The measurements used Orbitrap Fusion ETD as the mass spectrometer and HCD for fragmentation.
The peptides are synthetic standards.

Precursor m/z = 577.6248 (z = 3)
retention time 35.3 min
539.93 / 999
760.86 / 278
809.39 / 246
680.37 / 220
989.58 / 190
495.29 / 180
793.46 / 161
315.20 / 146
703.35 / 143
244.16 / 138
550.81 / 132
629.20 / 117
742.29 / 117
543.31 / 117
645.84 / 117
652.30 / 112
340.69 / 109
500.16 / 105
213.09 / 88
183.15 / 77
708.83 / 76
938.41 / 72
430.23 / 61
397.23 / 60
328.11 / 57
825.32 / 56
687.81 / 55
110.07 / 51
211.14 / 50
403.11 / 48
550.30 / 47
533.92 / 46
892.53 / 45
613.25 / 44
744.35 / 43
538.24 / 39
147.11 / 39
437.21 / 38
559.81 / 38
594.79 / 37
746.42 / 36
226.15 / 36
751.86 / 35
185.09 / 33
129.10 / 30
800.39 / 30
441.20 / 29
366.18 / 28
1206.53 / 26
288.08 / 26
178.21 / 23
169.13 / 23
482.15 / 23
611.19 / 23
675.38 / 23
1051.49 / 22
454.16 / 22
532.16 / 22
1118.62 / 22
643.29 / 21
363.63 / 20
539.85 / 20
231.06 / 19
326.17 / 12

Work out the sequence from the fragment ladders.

The precursor m/z of 577.6248 at charge 3+ translates to a neutral mass of 1729.853 Da.

For the y series, read from the C-terminus and start from water plus a proton (19.018):
y1 147.11: +128.09 = K
y2 244.16: +97.05 = P
y3 315.20: +71.04 = A
y4 430.23: +115.03 = D
y5 543.31: +113.08 = L/I
y6 680.37: +137.06 = H
y7 793.46: +113.09 = L/I
y8 892.53: +99.07 = V
y9 989.58: +97.05 = P
y10 1118.62: +129.04 = E
From the last y ion up to MH+: 612.24 = a gap, not read here

From a start of one proton (1.007), the b ions read from the N-terminal end:
b2 211.14: +210.13 = possibly L/I + P
b3 326.17: +115.03 = D
b4 441.20: +115.03 = D
b6 613.25: +172.05 = possibly D + G
b7 742.29: +129.04 = E
b9 938.41: +196.12 = possibly P + V
b10 1051.49: +113.08 = L/I

Sequence with mass gaps: <gap 210.13>DD<gap 172.05>EPVLHLDAPK. Mass does not tell L from I, so L stands for either.

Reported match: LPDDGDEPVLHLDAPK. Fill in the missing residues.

LP accounts for the 210.13 gap (calc. 210.137).
GD accounts for the 172.05 gap (calc. 172.048).
Its calculated mass is 1729.852 Da, and the precursor gives 1729.853.

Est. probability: 0.99
Peaks accounted for:
H immonium: 110.07
y_1-H2O: 129.10
y_1: 147.11
a_2: 183.15
int. PD-CO: 185.09
b_2: 211.14
int. PD: 213.09
y_2-H2O: 226.15
int. DD: 231.06
y_2: 244.16
int. DDG: 288.08
y_3: 315.20
b_3: 326.17
int. PDD: 328.11
y_6^2: 340.69
int. HLD: 366.18
y_7^2: 397.23
int. DDGD: 403.11
y_4: 430.23
int. HLDA: 437.21
b_4: 441.20
y_9^2: 495.29
int. PDDGD: 500.16
y_15^3: 539.93
y_5: 543.31
y_10-H2O^2: 550.81
y_10^2: 559.81
b_6: 613.25
int. PDDGDE: 629.20
y_12^2: 645.84
int. PVLHLD: 675.38
y_6: 680.37
y_13^2: 703.35
b_13^2: 708.83
b_7: 742.29
b_14^2: 744.35
y_14-H2O^2: 751.86
y_14^2: 760.86
y_7: 793.46
y_15-H2O^2: 800.39
y_15^2: 809.39
y_8: 892.53
b_9: 938.41
y_9: 989.58
b_10: 1051.49
y_10: 1118.62